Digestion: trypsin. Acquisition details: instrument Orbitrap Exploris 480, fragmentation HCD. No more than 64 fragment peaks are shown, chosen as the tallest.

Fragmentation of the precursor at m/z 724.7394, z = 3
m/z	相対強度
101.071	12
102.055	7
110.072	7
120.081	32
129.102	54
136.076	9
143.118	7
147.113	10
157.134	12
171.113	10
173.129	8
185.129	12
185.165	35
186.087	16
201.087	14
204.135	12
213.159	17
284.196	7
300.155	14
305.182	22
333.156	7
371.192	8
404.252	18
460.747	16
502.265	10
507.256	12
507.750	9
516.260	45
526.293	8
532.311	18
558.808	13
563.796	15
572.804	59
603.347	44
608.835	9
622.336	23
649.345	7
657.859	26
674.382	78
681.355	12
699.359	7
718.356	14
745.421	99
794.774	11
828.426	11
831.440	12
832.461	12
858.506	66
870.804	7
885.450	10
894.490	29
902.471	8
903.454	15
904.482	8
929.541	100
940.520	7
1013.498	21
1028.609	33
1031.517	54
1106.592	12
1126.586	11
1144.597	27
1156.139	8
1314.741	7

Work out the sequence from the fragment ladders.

A precursor at m/z 724.7394 with charge 3+ means a neutral mass of 2171.196 Da.

y series, C-terminal end first, starting from the mass of water plus a proton (19.018):
y1 147.113: +128.095 = K
y2 204.135: +57.022 = G
y3 305.182: +101.047 = T
y4 404.252: +99.070 = V
y5 532.311: +128.059 = Q
y6 603.347: +71.036 = A
y7 674.382: +71.035 = A
y8 745.421: +71.039 = A
y9 858.506: +113.085 = L/I
y10 929.541: +71.035 = A
y11 1028.609: +99.068 = V
What remains between the final y ion and the whole peptide (MH+)? 1143.59 = a gap of unknown composition

b series, read from the N-terminus, starting from a proton (1.007):
b2 201.087: +200.080 = a gap consistent with A + E, or C + P
b ion 699.359: +498.272 = a gap of unknown composition
b ion 903.454: +204.095 = a gap consistent with F + G
b ion 1031.517: +128.063 = Q
b ion 1144.597: +113.080 = L/I

Partial sequence: [gap 200.080][gap 498.272][gap 204.095]QLVALAAAQVTGK. L stands for leucine or isoleucine, which have the same mass.

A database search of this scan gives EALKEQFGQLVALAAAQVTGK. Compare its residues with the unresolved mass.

200.080: EA, 200.080 by calculation
498.272: LKEQ, 498.280 by calculation
204.095: FG, 204.090 by calculation
The peptide's calculated mass is 2171.195 Da.

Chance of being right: 99%
What each peak is: imm(Q) at 101.07, a_1 at 102.06, imm(F) at 120.08, y_1-H2O at 129.10, internal VA-CO at 143.12, y_1 at 147.11, internal AL-CO at 157.13, internal VA at 171.11, internal AL at 185.13, internal LV-CO at 185.17, internal GQ at 186.09, b_2 at 201.09, y_2 at 204.14, internal LV at 213.16, internal LVA at 284.20, y_3 at 305.18, internal QFG at 333.16, y_4 at 404.25, b_9-H2O^2+ at 507.26, b_9-NH3^2+ at 507.75, b_9^2+ at 516.26, y_5 at 532.31, b_10-H2O^2+ at 563.80, b_10^2+ at 572.80, y_6 at 603.35, b_11^2+ at 622.34, b_12-NH3^2+ at 649.35, b_12^2+ at 657.86, y_7 at 674.38, b_6-H2O at 681.36, b_6 at 699.36, y_8 at 745.42, b_7-H2O at 828.43, y_9 at 858.51, b_8-H2O at 885.45, b_8 at 903.45, y_10 at 929.54, b_9-H2O at 1013.50, y_11 at 1028.61, b_9 at 1031.52, b_10-H2O at 1126.59, b_10 at 1144.60